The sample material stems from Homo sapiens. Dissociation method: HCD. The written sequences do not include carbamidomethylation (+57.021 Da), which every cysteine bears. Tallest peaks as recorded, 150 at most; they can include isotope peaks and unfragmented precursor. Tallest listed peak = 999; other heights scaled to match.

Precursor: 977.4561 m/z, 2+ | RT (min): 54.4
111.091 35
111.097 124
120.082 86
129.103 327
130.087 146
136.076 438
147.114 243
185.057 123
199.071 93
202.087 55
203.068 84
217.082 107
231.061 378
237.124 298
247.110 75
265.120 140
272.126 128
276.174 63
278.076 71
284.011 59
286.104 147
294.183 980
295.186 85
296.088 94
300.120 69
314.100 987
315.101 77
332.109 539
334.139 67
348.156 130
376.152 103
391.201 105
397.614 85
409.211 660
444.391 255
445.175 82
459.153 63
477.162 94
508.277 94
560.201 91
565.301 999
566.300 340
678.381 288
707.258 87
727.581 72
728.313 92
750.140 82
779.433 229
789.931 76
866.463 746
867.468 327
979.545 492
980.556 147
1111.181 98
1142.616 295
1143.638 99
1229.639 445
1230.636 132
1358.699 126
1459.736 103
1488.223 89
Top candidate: DDTYTESYISTIGVDFK (99%)
Modified residues: none
Residues the ladder does not order: none
Assigned peaks: 147.114 is y1, 294.183 is y2, 409.211 is y3, 508.277 is y4, 565.301 is y5, 678.381 is y6, 779.433 is y7, 866.463 is y8, 979.545 is y9, 1142.616 is y10, 1229.639 is y11, 1358.699 is y12, 1459.736 is y13, 231.061 is b2, 332.109 is b3, 129.103 is y1-H2O, 130.087 is y1-NH3, 276.174 is y2-H2O, 391.201 is y3-H2O, 314.100 is b3-H2O, 477.162 is b4-H2O, 707.258 is b6-H2O, 203.068 is a2, 199.071 is int. DT-H2O, 217.082 is int. DT, 237.124 is int. TY-CO, 247.110 is int. TY-H2O, 265.120 is int. TY, 272.126 is int. GVD, 120.082 is Imm-F, 136.076 is Imm-Y, 295.186 is y2 isotope, 315.101 is b3-H2O isotope, 566.300 is y5 isotope, 867.468 is y8 isotope, 980.556 is y9 isotope, 1230.636 is y11 isotope